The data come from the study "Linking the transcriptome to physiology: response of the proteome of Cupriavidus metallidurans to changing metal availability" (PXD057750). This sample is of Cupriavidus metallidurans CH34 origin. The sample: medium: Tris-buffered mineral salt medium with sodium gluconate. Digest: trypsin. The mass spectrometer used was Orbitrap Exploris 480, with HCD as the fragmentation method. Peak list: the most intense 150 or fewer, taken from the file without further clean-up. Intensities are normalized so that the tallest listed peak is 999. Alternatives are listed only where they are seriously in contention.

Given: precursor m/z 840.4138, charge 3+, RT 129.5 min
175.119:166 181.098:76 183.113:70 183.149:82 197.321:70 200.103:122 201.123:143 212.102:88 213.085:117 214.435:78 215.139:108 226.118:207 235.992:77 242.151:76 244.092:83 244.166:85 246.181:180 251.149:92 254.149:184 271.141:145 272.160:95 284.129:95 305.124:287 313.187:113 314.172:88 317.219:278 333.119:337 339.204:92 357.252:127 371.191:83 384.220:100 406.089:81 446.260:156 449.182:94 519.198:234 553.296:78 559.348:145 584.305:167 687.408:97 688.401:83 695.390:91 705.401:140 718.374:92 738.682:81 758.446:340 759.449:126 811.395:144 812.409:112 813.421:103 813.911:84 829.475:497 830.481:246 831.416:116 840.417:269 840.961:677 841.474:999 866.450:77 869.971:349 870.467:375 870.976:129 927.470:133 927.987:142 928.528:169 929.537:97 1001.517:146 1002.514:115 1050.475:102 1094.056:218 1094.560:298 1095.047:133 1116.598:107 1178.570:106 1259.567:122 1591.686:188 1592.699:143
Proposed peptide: unknown
Neutral mass: 2518.220 Da